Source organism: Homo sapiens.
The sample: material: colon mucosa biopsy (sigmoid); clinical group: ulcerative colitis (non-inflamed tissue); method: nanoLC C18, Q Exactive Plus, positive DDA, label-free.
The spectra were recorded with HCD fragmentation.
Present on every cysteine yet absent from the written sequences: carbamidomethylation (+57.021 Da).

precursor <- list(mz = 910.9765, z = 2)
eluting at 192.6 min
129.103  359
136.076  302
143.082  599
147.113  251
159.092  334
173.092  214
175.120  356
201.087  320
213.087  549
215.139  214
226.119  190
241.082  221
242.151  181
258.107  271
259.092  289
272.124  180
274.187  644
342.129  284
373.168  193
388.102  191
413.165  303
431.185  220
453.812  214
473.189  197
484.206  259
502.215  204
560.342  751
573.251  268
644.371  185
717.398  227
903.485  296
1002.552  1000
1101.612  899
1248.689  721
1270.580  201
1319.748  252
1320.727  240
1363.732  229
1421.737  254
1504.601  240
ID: AAEETAFVVDEVSNIVK
Confidence: very likely
Next best: none
Chemical formula: C80H129N19O29 | Monoisotopic mass: 1819.9204 Da | Precursor error: +9.9 ppm | Cleavages seen: 9 of 16 | Organism: Homo sapiens | Order taken from the database: E4-T5, D10-V12, S13-V16
Annotated peaks:
147.113 → y1
560.342 → y5
903.485 → y8
1002.552 → y9
1101.612 → y10
1248.689 → y11
143.082 → b2
272.124 → b3
502.215 → b5
573.251 → b6
129.103 → y1-H2O
484.206 → b5-H2O
173.092 → internal TA
201.087 → internal AE
241.082 → internal EE-H2O
259.092 → internal EE